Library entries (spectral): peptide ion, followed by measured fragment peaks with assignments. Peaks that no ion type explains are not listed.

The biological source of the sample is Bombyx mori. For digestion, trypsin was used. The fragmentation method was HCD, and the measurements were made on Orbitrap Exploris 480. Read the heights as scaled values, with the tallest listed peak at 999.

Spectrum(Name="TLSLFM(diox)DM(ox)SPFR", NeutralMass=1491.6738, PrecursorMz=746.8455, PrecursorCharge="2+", msms=[(173.1287, 222, "int(LS-28)"), (175.1192, 172, "y1"), (187.1444, 999, "a2"), (197.1293, 44, "b2-18"), (201.1236, 205, "int(LS)"), (215.1393, 351, "b2"), (233.1652, 41, "int(LF-28)"), (261.1599, 31, "int(LF)"), (284.1609, 223, "b3-18"), (302.1713, 155, "b3"), (311.1063, 44, "int(FM(diox))"), (322.1890, 75, "y2"), (348.1953, 32, "int(SLF)"), (397.2474, 36, "b4-18"), (402.2148, 40, "y3-17"), (419.2404, 106, "y3"), (489.2474, 28, "y4-17"), (506.2747, 69, "y4"), (539.7195, 39, "y8(2+)"), (589.3109, 71, "y5-64"), (653.3081, 68, "y5"), (704.3375, 48, "y6-64"), (768.3366, 96, "y6"), (867.3683, 141, "y7-64"), (931.3652, 175, "y7"), (1014.4359, 284, "y8-64"), (1078.4347, 277, "y8"), (1127.5193, 93, "y9-64"), (1191.5236, 68, "y9"), (1214.5529, 317, "y10-64"), (1278.5533, 175, "y10")])
Chance of being right: 0.90

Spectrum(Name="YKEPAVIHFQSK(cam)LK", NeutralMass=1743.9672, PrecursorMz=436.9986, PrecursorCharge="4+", msms=[(260.1969, 342, "y2"), (268.1653, 425, "int(PAV)"), (275.1402, 198, "b2-17"), (292.1655, 717, "b2"), (350.2203, 259, "int(VIH)"), (398.2188, 145, "int(IHF)"), (403.2003, 159, "b3-18"), (404.1857, 144, "b3-17"), (421.2078, 769, "b3"), (426.2330, 170, "int(KEPA)"), (445.3146, 158, "y3"), (464.2628, 207, "y7-17(2+)"), (472.7704, 943, "y7(2+)"), (501.2311, 204, "b4-17"), (529.3116, 252, "y8(2+)"), (529.8141, 274, "y8(2+) iso1"), (532.3484, 429, "y4"), (589.3022, 245, "b5"), (614.3582, 170, "y10(2+)"), (643.3817, 264, "y5-17"), (660.4066, 364, "y5"), (807.4723, 999, "y6"), (944.5400, 408, "y7")])
Chance of being right: 0.90

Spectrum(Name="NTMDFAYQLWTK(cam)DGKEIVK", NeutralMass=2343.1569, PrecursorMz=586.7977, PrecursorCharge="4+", msms=[(188.1035, 965, "a2"), (216.0981, 725, "b2"), (246.1817, 761, "y2"), (334.1401, 392, "int(DFA)"), (394.1428, 256, "int(MDF)"), (462.1615, 223, "b4"), (487.2892, 229, "y8(2+)"), (488.3124, 244, "y4"), (537.8127, 658, "y9(2+)"), (630.8517, 999, "y10(2+)"), (662.2565, 526, "b6-18"), (663.2487, 477, "b6-17"), (673.4272, 392, "y6"), (680.2665, 314, "b6"), (687.3943, 751, "y11(2+)"), (742.9139, 632, "y12-17(2+)"), (751.4226, 361, "y12(2+)"), (788.4471, 687, "y7"), (832.9550, 384, "y13(2+)"), (973.5673, 448, "y8"), (1074.6185, 738, "y9"), (1260.6978, 467, "y10")])
Chance of being right: 0.90